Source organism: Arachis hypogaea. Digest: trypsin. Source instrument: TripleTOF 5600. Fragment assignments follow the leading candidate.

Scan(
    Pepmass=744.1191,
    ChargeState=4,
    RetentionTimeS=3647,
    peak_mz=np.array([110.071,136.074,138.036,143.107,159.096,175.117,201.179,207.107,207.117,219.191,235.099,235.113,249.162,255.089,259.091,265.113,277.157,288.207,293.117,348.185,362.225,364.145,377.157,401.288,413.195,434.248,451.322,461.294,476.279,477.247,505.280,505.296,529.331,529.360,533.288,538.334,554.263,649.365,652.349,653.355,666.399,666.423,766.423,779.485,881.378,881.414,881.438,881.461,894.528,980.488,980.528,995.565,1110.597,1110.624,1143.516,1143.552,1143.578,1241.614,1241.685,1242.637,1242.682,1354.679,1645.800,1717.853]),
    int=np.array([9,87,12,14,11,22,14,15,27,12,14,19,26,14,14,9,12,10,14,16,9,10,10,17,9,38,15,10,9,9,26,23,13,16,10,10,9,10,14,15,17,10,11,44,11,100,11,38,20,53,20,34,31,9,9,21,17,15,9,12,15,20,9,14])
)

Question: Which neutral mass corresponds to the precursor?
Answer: The expression (m/z − 1.00728) × 4 evaluates to 2972.447 Da.

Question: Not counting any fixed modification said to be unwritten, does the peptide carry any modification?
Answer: Yes, record an iTRAQ 8-plex tag on the N-terminus.

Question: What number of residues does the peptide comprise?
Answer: A total of 22 residues.

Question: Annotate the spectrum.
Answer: 110.071 [H immonium] | 136.074 [Y immonium] | 175.117 [y1] | 288.207 [y2] | 401.288 [y3] | 434.248 [b1] | 505.296 [b2] | 649.365 [y5-17] | 652.349 [b3] | 666.399 [y5] | 779.485 [y6] | 881.438 [b5] | 894.528 [y7] | 980.488 [b6] | 995.565 [y8] | 1110.597 [y9] | 1143.552 [b7] | 1241.614 [y10] | 1717.853 [y14]

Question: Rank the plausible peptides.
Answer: (itraq8)-EAFNDVYIAYELMDTDLHQIIR - high, 99%

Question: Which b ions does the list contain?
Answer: b1, b2, b3, b5, b6 and b7.